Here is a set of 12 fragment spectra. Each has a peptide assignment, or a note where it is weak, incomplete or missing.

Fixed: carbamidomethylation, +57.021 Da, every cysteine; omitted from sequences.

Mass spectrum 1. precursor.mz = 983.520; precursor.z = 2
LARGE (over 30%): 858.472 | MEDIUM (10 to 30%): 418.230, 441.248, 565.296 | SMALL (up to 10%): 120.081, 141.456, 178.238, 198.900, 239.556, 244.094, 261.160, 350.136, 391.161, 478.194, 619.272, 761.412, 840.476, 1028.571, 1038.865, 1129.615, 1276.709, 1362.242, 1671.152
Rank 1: VSFDQIFTGIPPVFPSSK - good
Explained peaks: F immonium = 120.081, internal IF = 261.160, internal SFD = 350.136, internal FDQ = 391.161, y4 = 418.230, internal PPVF = 441.248, internal SFDQ = 478.194, y5 = 565.296, y7 = 761.412, y8-H2O = 840.476, y8 = 858.472, y10 = 1028.571, y11 = 1129.615, y12 = 1276.709

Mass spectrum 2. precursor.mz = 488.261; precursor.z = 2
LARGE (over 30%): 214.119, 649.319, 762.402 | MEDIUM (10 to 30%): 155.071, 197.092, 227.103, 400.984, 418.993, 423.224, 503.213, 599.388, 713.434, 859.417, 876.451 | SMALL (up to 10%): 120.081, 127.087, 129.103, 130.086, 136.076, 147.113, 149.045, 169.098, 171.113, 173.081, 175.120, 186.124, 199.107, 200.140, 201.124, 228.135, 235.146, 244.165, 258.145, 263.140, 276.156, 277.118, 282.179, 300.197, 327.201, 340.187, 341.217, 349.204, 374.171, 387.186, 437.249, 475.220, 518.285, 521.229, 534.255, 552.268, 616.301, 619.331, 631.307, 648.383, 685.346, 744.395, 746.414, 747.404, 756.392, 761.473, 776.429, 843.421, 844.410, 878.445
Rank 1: VNLPEFEK - firm
Explained peaks: F immonium = 120.081, y1-H2O = 129.103, y1-NH3 = 130.086, y1 = 147.113, a2 = 186.124, b2-NH3 = 197.092, internal PE-CO = 199.107, internal NL-CO = 200.140, b2 = 214.119, internal PE = 227.103, internal NL = 228.135, y2-H2O = 258.145, y2 = 276.156, internal EF = 277.118, b3 = 327.201, internal LPE = 340.187, internal PEF = 374.171, y3 = 423.224, internal PEFE = 503.213, y4-H2O = 534.255, y4 = 552.268, y5-H2O = 631.307, y5 = 649.319, y6-H2O = 744.395, y6 = 762.402, y7-NH3 = 859.417, y7 = 876.451

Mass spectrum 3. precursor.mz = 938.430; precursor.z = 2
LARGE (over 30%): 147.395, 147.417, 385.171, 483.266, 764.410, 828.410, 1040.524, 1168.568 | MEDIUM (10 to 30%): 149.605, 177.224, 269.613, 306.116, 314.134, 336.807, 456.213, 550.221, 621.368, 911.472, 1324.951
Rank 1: APDTASTQEFPTM(ox)PGGPR - tentative
Explained peaks: internal PDT = 314.134, b4 = 385.171, b5 = 456.213, y5 = 483.266, y8-CH4SO = 764.410, y8 = 828.410, y9-CH4SO = 911.472, y11-CH4SO = 1168.568

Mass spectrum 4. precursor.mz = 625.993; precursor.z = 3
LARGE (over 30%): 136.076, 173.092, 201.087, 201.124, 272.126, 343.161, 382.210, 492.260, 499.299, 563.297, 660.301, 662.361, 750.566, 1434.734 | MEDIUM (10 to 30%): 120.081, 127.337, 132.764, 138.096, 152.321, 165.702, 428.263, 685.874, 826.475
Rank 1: AEAAVPGLNYDLVAGIM(ox)R - good
Explained peaks: Y immonium = 136.076, a2 = 173.092, b2 = 201.087, b3 = 272.126, b4 = 343.161, internal PGLN = 382.210, y4-CH4SO = 428.263, y4 = 492.260, y5-CH4SO = 499.299, y5 = 563.297, internal PGLNYD = 660.301, y6 = 662.361, y8-CH4SO = 826.475, y13 = 1434.734

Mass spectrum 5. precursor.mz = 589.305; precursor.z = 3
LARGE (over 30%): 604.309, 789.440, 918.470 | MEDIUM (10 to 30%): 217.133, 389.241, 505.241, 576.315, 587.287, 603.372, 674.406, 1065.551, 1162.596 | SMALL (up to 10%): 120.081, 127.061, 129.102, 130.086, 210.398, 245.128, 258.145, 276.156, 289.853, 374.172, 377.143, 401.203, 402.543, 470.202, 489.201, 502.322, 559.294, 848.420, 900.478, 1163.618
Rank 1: KNDFVPFEDATLIEK - firm
Explained peaks: F immonium = 120.081, y1-H2O = 129.102, y1-NH3 = 130.086, internal PF-CO = 217.133, internal PF = 245.128, y2-H2O = 258.145, y2 = 276.156, internal PFE = 374.172, internal NDF = 377.143, y3 = 389.241, internal DATL = 401.203, internal PFED = 489.201, y4 = 502.322, b4 = 505.241, a5 = 576.315, b5-NH3 = 587.287, y5 = 603.372, b5 = 604.309, y6 = 674.406, y7 = 789.440, b7 = 848.420, y8-H2O = 900.478, y8 = 918.470, y9 = 1065.551, y10 = 1162.596

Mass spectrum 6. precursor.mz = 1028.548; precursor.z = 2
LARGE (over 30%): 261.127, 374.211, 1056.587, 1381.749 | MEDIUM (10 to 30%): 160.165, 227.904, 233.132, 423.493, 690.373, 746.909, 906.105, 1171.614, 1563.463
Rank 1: M(ox)LIATEPLDPAVVSEEVVK - good
Explained peaks: a2 = 233.132, b2 = 261.127, b3 = 374.211, y6 = 690.373, y14-H2O(2+) = 746.909, y10 = 1056.587, y11 = 1171.614, y13 = 1381.749

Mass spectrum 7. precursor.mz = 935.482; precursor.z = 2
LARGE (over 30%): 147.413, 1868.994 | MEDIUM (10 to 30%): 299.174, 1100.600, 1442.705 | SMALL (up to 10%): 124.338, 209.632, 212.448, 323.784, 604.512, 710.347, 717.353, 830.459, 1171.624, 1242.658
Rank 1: LQGEAEAAAAQLEQAELK - good
Explained peaks: b3 = 299.174, y7 = 830.459, y10 = 1100.600, y11 = 1171.624, y12 = 1242.658

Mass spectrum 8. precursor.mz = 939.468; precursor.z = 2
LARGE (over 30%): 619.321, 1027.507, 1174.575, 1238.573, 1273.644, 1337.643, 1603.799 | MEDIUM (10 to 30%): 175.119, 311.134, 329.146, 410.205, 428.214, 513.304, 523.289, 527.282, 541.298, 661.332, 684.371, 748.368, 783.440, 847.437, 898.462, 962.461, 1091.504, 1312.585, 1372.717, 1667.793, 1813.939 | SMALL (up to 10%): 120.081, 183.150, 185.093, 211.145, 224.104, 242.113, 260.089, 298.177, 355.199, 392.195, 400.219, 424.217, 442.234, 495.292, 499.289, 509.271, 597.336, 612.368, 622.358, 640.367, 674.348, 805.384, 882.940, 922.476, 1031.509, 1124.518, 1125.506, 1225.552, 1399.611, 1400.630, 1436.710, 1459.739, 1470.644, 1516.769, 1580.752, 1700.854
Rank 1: LPSGSVVFEDVSPEIM(ox)R - firm
Explained peaks: F immonium = 120.081, y1 = 175.119, a2 = 183.150, b2 = 211.145, internal PSG-H2O = 224.104, internal PSG = 242.113, b3 = 298.177, internal PSGS = 329.146, b4 = 355.199, b5-H2O = 424.217, internal PSGSV = 428.214, b5 = 442.234, a6 = 513.304, b6-H2O = 523.289, internal PSGSVV = 527.282, b6 = 541.298, y5-CH4SO = 597.336, a7 = 612.368, b7-H2O = 622.358, b7 = 640.367, y5 = 661.332, y6-CH4SO = 684.371, y6 = 748.368, y7-CH4SO = 783.440, y7 = 847.437, b9-H2O = 898.462, y8 = 962.461, y9-CH4SO = 1027.507, b10 = 1031.509, y9 = 1091.504, y10-CH4SO = 1174.575, y10 = 1238.573, y11-CH4SO = 1273.644, y11 = 1337.643, y12-CH4SO = 1372.717, y12 = 1436.710, y13-CH4SO = 1459.739, y14-CH4SO = 1516.769, y14 = 1580.752, y15-CH4SO = 1603.799, y15 = 1667.793, y16-CH4SO = 1700.854

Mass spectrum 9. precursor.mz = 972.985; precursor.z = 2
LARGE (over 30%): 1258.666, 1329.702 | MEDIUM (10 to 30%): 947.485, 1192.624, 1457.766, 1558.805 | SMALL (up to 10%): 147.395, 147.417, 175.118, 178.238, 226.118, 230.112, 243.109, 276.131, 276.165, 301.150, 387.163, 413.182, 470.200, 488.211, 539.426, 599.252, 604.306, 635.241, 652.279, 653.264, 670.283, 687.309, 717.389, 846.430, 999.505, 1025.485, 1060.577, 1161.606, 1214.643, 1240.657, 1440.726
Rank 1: GSNQTQAPTLTEIQAETR - firm
Explained peaks: y1 = 175.118, internal QT = 230.112, internal NQ = 243.109, y2 = 276.165, internal TQA = 301.150, b4 = 387.163, b5-H2O = 470.200, b5 = 488.211, b6-NH3 = 599.252, y5 = 604.306, b7-NH3 = 670.283, b7 = 687.309, y6 = 717.389, y7 = 846.430, y8 = 947.485, y9 = 1060.577, y10 = 1161.606, y11-H2O = 1240.657, y11 = 1258.666, y12 = 1329.702, y13-NH3 = 1440.726, y13 = 1457.766, y14 = 1558.805

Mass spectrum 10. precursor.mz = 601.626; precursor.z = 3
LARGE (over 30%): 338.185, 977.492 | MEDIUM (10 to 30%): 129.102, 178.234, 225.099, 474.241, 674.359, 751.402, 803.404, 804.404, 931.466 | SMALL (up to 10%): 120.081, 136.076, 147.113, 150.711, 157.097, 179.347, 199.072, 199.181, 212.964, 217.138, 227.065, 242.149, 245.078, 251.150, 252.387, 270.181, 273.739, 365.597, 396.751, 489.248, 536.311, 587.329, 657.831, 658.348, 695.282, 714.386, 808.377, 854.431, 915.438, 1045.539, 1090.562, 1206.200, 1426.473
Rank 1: EDMISHLPETNEFIK - firm
Explained peaks: F immonium = 120.081, y1-H2O = 129.102, y1 = 147.113, b2-H2O = 227.065, b2 = 245.078, internal ISH = 338.185, y8(2+) = 489.248, y4 = 536.311, y11(2+) = 657.831, b6-H2O = 695.282, y12(2+) = 714.386, y6 = 751.402, b7-H2O = 808.377, y8 = 977.492, y9 = 1090.562

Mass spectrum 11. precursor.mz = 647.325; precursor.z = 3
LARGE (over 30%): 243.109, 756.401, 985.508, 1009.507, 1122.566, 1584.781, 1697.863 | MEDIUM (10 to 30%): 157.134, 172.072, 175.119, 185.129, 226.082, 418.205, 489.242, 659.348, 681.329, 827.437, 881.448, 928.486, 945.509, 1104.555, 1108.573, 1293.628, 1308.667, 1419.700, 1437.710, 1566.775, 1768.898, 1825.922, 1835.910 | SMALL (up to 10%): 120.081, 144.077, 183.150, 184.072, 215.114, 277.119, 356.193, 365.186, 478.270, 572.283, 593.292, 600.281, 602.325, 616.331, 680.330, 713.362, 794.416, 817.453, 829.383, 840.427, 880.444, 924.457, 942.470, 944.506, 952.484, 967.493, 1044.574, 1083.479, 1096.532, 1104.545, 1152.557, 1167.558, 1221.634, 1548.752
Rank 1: NGALFESVHGTAPGIAGADR - firm
Explained peaks: F immonium = 120.081, a2 = 144.077, internal AL-CO = 157.134, b2 = 172.072, y1 = 175.119, internal AL = 185.129, a3 = 215.114, b3-NH3 = 226.082, b3 = 243.109, internal FE = 277.119, b4 = 356.193, y4 = 418.205, y5 = 489.242, y6 = 602.325, y7 = 659.348, y8 = 756.401, y9 = 827.437, y17-H2O(2+) = 840.427, y10 = 928.486, y11-H2O = 967.493, y11 = 985.508, y12-H2O = 1104.555, y12 = 1122.566, y13 = 1221.634, y14 = 1308.667, y15-H2O = 1419.700, y15 = 1437.710, y16-H2O = 1566.775, y16 = 1584.781, y17 = 1697.863, y18 = 1768.898, y19 = 1825.922

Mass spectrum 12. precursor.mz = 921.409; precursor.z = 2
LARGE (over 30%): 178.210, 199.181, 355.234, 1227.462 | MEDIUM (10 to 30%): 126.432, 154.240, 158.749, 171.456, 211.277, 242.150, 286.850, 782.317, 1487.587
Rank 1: LIQLM(ox)NSDESCDCIK - tentative
Explained peaks: a2 = 199.181, internal IQ = 242.150, b3 = 355.234, y6 = 782.317, y10 = 1227.462, y12 = 1487.587

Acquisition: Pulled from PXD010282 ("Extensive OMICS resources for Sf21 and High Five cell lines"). The study covers Spodoptera frugiperda and Trichoplusia ni. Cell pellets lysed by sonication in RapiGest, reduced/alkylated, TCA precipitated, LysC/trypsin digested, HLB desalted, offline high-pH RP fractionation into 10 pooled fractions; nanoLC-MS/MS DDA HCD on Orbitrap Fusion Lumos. The protease used was trypsin. The peak lists were processed by MaxQuant, which moves fragments of known charge to their 1+ m/z.